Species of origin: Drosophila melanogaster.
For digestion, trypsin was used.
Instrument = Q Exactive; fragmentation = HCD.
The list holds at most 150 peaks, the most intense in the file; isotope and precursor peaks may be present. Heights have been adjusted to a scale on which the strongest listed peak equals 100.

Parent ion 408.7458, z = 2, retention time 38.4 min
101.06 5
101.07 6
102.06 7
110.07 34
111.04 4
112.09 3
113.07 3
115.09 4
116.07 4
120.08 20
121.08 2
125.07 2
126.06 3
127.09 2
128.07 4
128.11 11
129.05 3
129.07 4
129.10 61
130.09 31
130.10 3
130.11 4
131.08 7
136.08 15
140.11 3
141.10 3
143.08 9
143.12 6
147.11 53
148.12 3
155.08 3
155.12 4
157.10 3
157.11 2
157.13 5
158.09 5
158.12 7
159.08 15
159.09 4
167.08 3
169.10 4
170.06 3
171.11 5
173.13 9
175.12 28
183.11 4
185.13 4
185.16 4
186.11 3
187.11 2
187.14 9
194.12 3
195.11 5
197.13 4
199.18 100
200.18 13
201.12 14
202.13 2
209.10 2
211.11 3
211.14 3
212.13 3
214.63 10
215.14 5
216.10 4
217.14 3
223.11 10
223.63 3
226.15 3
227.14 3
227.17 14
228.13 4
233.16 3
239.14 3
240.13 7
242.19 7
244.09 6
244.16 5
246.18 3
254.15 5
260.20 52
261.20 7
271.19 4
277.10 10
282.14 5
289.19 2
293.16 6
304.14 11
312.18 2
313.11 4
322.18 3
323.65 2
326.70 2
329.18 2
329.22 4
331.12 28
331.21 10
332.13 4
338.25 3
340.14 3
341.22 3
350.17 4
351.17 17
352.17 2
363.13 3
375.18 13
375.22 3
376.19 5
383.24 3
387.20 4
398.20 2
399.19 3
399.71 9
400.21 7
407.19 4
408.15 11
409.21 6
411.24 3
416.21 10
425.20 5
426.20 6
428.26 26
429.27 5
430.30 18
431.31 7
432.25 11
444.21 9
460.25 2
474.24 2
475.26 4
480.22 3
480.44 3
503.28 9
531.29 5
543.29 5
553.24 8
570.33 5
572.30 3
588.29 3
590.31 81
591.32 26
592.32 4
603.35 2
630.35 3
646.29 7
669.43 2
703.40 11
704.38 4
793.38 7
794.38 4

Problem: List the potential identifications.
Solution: LISAGDLK (confidence 0.99)

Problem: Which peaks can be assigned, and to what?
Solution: 129.10 [y_1-H2O], 130.09 [y_1-NH3], 130.11 [y_1-H2O M+1], 147.11 [y_1], 148.12 [y_1 M+1], 199.18 [a_2], 200.18 [a_2 M+1], 216.10 [internal SAG], 227.17 [b_2], 242.19 [y_2-H2O], 244.09 [internal AGD], 260.20 [y_2], 261.20 [y_2 M+1], 329.18 [internal ISAG], 331.12 [internal SAGD], 332.13 [internal SAGD M+1], 375.22 [y_3], 432.25 [y_4], 503.28 [y_5], 572.30 [y_6-H2O], 590.31 [y_6], 591.32 [y_6 M+1], 592.32 [y_6 M+2], 703.40 [y_7]

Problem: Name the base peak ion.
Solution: The peak at m/z 199.18 comes from a_2, that is, the first 2 residues (LI), charge 1+, minus CO.

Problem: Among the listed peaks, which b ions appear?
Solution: b2.